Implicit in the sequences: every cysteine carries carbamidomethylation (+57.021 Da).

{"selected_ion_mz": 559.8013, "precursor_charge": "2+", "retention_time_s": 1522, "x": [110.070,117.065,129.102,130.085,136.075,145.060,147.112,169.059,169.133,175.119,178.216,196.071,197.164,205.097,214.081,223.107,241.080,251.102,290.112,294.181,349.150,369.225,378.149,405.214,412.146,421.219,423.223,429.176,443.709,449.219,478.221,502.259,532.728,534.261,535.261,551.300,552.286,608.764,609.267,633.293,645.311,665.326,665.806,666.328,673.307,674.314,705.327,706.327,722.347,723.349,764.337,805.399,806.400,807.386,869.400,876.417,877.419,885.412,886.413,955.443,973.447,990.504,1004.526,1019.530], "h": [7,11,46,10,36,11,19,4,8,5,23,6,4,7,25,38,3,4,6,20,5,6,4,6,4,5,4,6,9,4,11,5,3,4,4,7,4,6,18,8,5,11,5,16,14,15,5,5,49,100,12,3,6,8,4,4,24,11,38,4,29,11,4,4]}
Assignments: 175.119: y1; 633.293: y5; 764.337: y6; 877.419: y7; 990.504: y8
Interpretation: KLLMNSEQR (0.90)
Mods: none; Monoisotopic mass: 1117.5914 Da; Mass error: -3.0 ppm; Bonds covered: 5 of 8; Stretches of unproven order: N5-Q8
Further peaks fit a co-eluting peptide: GSSYGNQEFK, charge 2, m/z 558.75; its peaks: 145.060: b2; 147.112: y1; 294.181: y2; 423.223: y3; 665.326: y5; 722.347: y6; 885.412: y7

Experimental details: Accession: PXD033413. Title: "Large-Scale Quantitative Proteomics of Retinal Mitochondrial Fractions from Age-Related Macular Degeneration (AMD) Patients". Sample source (organism): Homo sapiens. Digestion was done with trypsin. Spectra from Orbitrap Fusion Lumos.